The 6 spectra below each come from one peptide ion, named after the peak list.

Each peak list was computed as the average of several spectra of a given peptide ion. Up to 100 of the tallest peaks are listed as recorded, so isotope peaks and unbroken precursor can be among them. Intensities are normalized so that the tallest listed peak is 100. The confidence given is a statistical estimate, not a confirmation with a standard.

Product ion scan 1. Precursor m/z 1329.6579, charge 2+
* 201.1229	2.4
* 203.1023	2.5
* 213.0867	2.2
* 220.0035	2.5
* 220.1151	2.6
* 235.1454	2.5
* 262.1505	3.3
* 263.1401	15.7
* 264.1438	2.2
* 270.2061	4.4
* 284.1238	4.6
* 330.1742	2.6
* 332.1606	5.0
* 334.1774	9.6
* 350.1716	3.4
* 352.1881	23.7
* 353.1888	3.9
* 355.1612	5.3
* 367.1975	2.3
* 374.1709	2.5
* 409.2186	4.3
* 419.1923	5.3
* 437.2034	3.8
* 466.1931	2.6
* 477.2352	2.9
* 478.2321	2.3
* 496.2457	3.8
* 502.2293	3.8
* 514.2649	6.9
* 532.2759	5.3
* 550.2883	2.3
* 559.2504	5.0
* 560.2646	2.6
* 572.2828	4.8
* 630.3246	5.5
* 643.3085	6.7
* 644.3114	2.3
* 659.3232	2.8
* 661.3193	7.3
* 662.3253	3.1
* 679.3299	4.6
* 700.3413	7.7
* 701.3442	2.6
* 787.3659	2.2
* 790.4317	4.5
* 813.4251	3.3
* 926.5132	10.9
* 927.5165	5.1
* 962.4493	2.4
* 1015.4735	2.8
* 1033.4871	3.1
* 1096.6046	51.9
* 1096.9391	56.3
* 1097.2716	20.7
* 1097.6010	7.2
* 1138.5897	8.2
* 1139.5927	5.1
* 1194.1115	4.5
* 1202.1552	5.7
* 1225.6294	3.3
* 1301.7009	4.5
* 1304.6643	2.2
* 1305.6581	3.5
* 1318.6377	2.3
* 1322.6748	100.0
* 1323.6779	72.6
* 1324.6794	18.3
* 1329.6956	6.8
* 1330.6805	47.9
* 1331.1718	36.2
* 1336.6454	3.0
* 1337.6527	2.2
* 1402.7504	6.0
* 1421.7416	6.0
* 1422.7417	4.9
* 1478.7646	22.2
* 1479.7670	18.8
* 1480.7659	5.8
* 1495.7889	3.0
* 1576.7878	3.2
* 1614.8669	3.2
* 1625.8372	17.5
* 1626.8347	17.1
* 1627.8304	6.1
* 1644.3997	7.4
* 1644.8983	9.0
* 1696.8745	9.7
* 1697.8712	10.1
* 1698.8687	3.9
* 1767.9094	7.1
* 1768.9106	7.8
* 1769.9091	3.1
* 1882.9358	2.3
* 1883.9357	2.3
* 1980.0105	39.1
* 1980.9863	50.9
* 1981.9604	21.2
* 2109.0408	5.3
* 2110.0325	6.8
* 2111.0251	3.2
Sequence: TTFSLEPDAAFGVPSPDLIQYFSR (firm)
Annotated peaks:
262.1505: y2 +SR
409.2186: y3 +F
572.2828: y4 +Y
700.3413: y5 +Q
813.4251: y6 +I
926.5132: y7 +L
1138.5897: y9 +PD
1225.6294: y10 +S
1322.6748: y11 +P
1421.7416: y12 +V
1478.7646: y13 +G
1625.8372: y14 +F
1696.8745: y15 +A
1767.9094: y16 +A
1882.9358: y17 +D
2109.0408: y19 +EP
203.1023: b2 +TT
350.1716: b3 +F
437.2034: b4 +S
550.2883: b5 +L
679.3299: b6 +E
962.4493: b9 +PDA
1033.4871: b10 +A
1336.6454: b13 +FGV
1304.6643: y11-H2O
1305.6581: y11-NH3
332.1606: b3-H2O
419.1923: b4-H2O
532.2759: b5-H2O
661.3193: b6-H2O
1015.4735: b10-H2O
1318.6377: b13-H2O
201.1229: SL internal
213.0867: PD internal
284.1238: PDA internal
355.1612: PDAA internal
477.2352: FSLE internal
502.2293: PDAAF internal
559.2504: PDAAFG internal
662.3253: b6-H2O isotope
701.3442: y5 isotope
927.5165: y7 isotope
1139.5927: y9 isotope
1323.6779: y11 isotope
1324.6794: y11 2nd isotope
1337.6527: b13 isotope
1422.7417: y12 isotope
1479.7670: y13 isotope
1480.7659: y13 2nd isotope
1626.8347: y14 isotope
1627.8304: y14 2nd isotope
1697.8712: y15 isotope
1698.8687: y15 2nd isotope
1768.9106: y16 isotope
1769.9091: y16 2nd isotope
1883.9357: y17 isotope
2110.0325: y19 isotope
2111.0251: y19 2nd isotope

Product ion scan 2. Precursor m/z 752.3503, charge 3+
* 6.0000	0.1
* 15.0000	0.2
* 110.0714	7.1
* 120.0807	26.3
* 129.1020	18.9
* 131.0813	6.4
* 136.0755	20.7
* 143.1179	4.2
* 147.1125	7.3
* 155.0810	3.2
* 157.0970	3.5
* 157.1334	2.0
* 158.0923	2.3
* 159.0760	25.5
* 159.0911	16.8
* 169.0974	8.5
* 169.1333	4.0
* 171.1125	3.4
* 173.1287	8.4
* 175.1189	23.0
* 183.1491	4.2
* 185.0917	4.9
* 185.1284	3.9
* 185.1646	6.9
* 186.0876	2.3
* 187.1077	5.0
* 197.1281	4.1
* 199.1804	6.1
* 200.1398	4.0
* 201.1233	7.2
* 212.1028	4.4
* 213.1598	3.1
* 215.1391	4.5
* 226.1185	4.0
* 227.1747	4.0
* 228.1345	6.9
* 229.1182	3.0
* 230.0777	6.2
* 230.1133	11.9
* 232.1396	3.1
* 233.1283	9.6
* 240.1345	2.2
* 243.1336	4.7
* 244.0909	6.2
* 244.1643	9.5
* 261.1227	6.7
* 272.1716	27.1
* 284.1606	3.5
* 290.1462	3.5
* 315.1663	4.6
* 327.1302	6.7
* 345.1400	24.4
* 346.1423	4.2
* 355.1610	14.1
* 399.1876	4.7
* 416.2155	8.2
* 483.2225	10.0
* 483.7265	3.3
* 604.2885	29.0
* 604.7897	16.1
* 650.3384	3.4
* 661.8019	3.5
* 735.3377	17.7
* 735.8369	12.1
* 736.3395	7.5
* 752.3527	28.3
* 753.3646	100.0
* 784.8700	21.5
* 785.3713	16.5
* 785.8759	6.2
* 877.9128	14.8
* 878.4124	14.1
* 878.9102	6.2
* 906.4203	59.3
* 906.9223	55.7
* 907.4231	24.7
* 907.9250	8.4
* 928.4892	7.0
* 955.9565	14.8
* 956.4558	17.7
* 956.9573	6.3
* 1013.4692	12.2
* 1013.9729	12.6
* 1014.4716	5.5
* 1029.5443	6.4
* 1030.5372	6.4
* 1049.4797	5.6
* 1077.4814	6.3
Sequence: TGADVGWVFDLEGEEGFRDR (firm)
Annotated peaks:
175.1189: y1 +R
290.1462: y2 +D
650.3384: y5 +GFR
483.2225: y8^2+ +GEE
604.2885: y10^2+ +LE
661.8019: y11^2+ +D
735.3377: y12^2+ +F
784.8700: y13^2+ +V
877.9128: y14^2+ +W
906.4203: y15^2+ +G
955.9565: y16^2+ +V
1013.4692: y17^2+ +D
159.0760: b2 +TG
230.1133: b3 +A
345.1400: b4 +D
158.0923: y1-NH3
212.1028: b3-H2O
327.1302: b4-H2O
131.0813: a2
752.3527: prec^3+
129.1020: VG-CO internal
157.0970: VG internal
201.1233: DL-CO internal
215.1391: LE-CO internal
229.1182: DL internal
243.1336: LE internal
244.0909: GAD internal
120.0807: imm. F
159.0911: imm. W
346.1423: b4 isotope
483.7265: y8^2+ isotope
604.7897: y10^2+ isotope
735.8369: y12^2+ isotope
736.3395: y12^2+ 2nd isotope
785.3713: y13^2+ isotope
785.8759: y13^2+ 2nd isotope
878.4124: y14^2+ isotope
878.9102: y14^2+ 2nd isotope
906.9223: y15^2+ isotope
907.4231: y15^2+ 2nd isotope
907.9250: y15^2+ 3rd isotope
956.4558: y16^2+ isotope
956.9573: y16^2+ 2nd isotope
1013.9729: y17^2+ isotope
1014.4716: y17^2+ 2nd isotope

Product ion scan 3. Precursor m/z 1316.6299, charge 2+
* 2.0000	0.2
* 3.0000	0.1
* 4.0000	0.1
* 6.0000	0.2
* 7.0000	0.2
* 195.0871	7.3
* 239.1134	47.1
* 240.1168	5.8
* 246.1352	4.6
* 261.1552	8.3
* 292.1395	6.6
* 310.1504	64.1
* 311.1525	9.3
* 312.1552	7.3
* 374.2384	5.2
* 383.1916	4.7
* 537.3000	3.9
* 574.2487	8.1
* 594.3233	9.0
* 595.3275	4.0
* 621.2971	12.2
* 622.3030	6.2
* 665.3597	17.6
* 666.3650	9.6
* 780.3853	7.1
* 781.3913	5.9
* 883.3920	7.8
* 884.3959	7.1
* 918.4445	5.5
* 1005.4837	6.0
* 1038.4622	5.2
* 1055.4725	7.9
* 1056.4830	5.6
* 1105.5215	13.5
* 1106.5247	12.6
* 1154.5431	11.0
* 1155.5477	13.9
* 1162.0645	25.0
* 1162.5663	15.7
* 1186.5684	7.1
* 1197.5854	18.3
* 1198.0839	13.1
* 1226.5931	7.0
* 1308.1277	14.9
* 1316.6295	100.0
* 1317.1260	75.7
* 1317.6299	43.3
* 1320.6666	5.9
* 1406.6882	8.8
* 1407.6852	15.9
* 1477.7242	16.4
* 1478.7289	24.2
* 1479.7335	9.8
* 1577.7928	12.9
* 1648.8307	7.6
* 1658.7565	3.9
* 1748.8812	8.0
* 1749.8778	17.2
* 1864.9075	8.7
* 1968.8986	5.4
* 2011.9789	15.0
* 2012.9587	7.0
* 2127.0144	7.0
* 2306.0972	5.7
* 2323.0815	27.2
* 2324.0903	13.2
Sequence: THAPVDFDTAVASTITSHDAGYIN(deam)K (firm)
Annotated peaks:
918.4445: y8
1005.4837: y9 +S
1320.6666: y12 +TIT
1407.6852: y13 +S
1478.7289: y14 +A
1577.7928: y15 +V
1648.8307: y16 +A
1749.8778: y17 +T
1864.9075: y18 +D
2011.9789: y19 +F
2127.0144: y20 +D
2323.0815: y22 +PV
1162.0645: y22^2+
1197.5854: y23^2+ +A
239.1134: b2 +TH
310.1504: b3 +A
621.2971: b6 +PVD
883.3920: b8 +FD
1055.4725: b10 +TA
1154.5431: b11 +V
780.3853: y15-H2O^2+
2306.0972: y22-NH3
292.1395: b3-H2O
1308.1277: prec-NH3^2+
1316.6295: prec^2+
312.1552: PVD internal
383.1916: APVD internal
574.2487: PVDFD internal
240.1168: b2 isotope
311.1525: b3 isotope
622.3030: b6 isotope
884.3959: b8 isotope
1056.4830: b10 isotope
1155.5477: b11 isotope
1162.5663: y22^2+ isotope
1198.0839: y23^2+ isotope
1317.1260: prec^2+ isotope
1317.6299: prec^2+ 2nd isotope
1479.7335: y14 isotope
2012.9587: y19 isotope
2324.0903: y22 isotope

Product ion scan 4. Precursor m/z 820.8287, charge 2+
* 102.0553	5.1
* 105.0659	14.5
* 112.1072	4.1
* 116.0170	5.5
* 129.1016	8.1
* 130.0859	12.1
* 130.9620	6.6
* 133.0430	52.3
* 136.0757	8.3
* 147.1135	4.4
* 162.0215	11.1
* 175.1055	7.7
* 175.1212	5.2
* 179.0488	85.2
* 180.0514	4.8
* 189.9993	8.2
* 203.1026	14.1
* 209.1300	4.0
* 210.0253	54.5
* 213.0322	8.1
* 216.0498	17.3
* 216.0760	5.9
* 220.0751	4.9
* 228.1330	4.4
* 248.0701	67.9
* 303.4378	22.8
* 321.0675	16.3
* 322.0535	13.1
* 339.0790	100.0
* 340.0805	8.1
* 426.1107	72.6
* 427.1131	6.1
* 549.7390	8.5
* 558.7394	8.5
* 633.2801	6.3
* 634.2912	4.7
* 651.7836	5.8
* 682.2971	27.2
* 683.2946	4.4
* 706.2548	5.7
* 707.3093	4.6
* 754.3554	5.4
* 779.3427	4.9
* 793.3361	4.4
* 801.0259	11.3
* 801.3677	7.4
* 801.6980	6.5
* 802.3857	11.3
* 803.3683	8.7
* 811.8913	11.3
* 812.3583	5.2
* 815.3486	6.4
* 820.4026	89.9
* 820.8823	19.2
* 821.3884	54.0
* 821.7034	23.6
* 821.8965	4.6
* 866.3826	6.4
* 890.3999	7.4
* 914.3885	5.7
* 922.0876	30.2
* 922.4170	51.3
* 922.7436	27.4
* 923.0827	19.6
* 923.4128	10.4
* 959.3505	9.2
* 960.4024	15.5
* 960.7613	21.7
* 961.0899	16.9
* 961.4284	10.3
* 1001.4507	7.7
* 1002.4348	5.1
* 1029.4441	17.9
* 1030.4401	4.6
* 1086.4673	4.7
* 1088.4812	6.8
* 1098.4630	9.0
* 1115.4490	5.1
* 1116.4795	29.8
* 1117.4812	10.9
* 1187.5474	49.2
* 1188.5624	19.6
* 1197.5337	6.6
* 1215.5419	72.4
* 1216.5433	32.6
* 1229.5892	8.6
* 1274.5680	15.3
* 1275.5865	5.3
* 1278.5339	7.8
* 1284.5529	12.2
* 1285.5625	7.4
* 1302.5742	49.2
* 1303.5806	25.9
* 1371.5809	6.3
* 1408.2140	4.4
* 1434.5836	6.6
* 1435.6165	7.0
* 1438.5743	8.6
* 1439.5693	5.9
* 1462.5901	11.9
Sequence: TTC(cam)YRPSYSVSC(cam)C(cam) (firm)
Annotated peaks:
179.0488: y1 +C(cam)
339.0790: y2 +C(cam)
426.1107: y3 +S
959.3505: y8
1115.4490: y9 +R
1278.5339: y10 +Y
1438.5743: y11 +C(cam)
203.1026: b2 +TT
682.2971: b5 +C(cam)YR
779.3427: b6 +P
866.3826: b7 +S
1029.4441: b8 +Y
1116.4795: b9 +S
558.7394: b9^2+
1215.5419: b10 +V
1302.5742: b11 +S
651.7836: b11^2+
1462.5901: b12 +C(cam)
321.0675: y2-H2O
1098.4630: b9-H2O
549.7390: b9-H2O^2+
1197.5337: b10-H2O
1284.5529: b11-H2O
175.1055: a2
1001.4507: a8
1088.4812: a9
1187.5474: a10
1274.5680: a11
220.0751: SC(cam)-CO internal
248.0701: SC(cam) internal
133.0430: imm. C(cam)
136.0757: imm. Y
180.0514: y1 isotope
340.0805: y2 isotope
427.1131: y3 isotope
683.2946: b5 isotope
1030.4401: b8 isotope
1117.4812: b9 isotope
1188.5624: a10 isotope
1216.5433: b10 isotope
1275.5865: a11 isotope
1285.5625: b11-H2O isotope
1303.5806: b11 isotope
1439.5693: y11 isotope

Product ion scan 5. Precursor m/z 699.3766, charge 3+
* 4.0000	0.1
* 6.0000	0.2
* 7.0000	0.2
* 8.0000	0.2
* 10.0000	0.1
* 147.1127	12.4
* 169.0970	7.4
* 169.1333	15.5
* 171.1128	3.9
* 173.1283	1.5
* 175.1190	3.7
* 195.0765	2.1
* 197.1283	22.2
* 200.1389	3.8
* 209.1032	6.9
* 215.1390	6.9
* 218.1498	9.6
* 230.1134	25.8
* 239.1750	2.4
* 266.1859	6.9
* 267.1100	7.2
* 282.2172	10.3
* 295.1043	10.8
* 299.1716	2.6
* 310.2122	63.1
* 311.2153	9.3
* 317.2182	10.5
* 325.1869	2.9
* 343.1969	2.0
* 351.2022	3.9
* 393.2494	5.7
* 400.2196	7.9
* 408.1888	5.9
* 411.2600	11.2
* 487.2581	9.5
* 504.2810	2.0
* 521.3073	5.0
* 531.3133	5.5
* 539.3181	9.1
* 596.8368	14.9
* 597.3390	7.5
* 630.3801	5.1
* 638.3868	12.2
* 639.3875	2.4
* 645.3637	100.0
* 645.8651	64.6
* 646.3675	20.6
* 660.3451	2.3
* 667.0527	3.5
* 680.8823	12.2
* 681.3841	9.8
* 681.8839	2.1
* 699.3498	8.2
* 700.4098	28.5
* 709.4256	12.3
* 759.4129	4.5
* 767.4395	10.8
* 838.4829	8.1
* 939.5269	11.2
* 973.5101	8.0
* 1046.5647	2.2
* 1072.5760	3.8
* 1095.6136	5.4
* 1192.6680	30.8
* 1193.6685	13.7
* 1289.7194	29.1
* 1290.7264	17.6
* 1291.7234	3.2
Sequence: T(ph)LLTQVAPPGVTAHVVDVAK (firm)
Annotated peaks:
147.1127: y1 +K
218.1498: y2 +A
317.2182: y3 +V
531.3133: y5 +VD
630.3801: y6 +V
767.4395: y7 +H
838.4829: y8 +A
939.5269: y9 +T
1095.6136: y11 +GV
1192.6680: y12 +P
596.8368: y12^2+
1289.7194: y13 +P
645.3637: y13^2+
680.8823: y14^2+ +A
295.1043: b2 +T(ph)L
408.1888: b3 +L
200.1389: y2-H2O
197.1283: b2-H3PO4
310.2122: b3-H3PO4
411.2600: b4-H3PO4
539.3181: b5-H3PO4
638.3868: b6-H3PO4
709.4256: b7-H3PO4
267.1100: a2
169.0970: AP internal
171.1128: VA internal
209.1032: AH internal
215.1390: LT internal
230.1134: TQ internal
299.1716: QVA internal
325.1869: LTQ-H2O internal
343.1969: LTQ internal
351.2022: PPGV internal
400.2196: TQVA internal
311.2153: b3-H3PO4 isotope
597.3390: y12^2+ isotope
639.3875: b6-H3PO4 isotope
645.8651: y13^2+ isotope
646.3675: y13^2+ 2nd isotope
681.3841: y14^2+ isotope
681.8839: y14^2+ 2nd isotope
1193.6685: y12 isotope
1290.7264: y13 isotope
1291.7234: y13 2nd isotope

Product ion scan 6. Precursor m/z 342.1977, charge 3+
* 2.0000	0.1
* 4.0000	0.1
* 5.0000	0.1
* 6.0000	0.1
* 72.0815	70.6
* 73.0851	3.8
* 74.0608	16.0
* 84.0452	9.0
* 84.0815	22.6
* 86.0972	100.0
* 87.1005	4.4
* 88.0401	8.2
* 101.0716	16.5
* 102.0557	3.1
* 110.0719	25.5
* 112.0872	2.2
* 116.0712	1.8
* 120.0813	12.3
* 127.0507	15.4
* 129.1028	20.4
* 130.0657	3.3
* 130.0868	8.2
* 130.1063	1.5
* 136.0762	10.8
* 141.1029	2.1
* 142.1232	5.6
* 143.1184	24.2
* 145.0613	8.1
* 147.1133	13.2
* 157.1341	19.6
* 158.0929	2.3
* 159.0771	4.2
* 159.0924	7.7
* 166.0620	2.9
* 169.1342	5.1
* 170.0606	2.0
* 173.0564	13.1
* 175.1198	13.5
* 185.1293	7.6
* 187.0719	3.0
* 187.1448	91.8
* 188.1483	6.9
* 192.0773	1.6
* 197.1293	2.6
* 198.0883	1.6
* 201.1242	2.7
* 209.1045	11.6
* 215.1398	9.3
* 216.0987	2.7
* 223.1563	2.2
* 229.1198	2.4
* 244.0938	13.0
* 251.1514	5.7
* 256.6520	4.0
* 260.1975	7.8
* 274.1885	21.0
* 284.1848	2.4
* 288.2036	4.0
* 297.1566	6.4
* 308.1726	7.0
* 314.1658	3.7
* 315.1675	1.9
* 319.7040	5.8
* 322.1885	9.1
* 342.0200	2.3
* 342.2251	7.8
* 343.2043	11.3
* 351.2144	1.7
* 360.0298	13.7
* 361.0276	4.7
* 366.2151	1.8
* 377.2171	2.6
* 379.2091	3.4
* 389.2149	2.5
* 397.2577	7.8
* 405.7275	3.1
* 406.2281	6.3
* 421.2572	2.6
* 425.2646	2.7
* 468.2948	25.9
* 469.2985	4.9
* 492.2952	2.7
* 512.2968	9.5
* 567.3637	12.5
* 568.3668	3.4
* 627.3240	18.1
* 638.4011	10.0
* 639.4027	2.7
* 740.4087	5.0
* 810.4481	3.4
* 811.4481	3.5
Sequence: TIGDAVAHLK (firm)
Annotated peaks:
147.1133: y1 +K
74.0608: y1^2+
260.1975: y2 +L
397.2577: y3 +H
468.2948: y4 +A
567.3637: y5 +V
284.1848: y5^2+
638.4011: y6 +A
319.7040: y6^2+
377.2171: y7^2+ +D
810.4481: y8 +G
405.7275: y8^2+
215.1398: b2 +TI
129.1028: y1-H2O
130.0868: y1-NH3
197.1293: b2-H2O
187.1448: a2
145.0613: GD-CO internal
159.0771: DA-CO internal
173.0564: GD internal
187.0719: DA internal
209.1045: AH internal
223.1563: HL-CO internal
244.0938: GDA internal
251.1514: HL internal
308.1726: VAH internal
322.1885: AHL internal
379.2091: AVAH internal
421.2572: VAHL internal
72.0815: imm. V
84.0815: imm. K-NH3
86.0972: imm. L/I
88.0401: imm. D
110.0719: imm. H
73.0851: imm. V isotope
87.1005: imm. L/I isotope
130.1063: y1-H2O isotope
188.1483: a2 isotope
469.2985: y4 isotope
568.3668: y5 isotope
639.4027: y6 isotope
811.4481: y8 isotope

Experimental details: The sample analysed here came from Escherichia coli. Peptides were fragmented with HCD.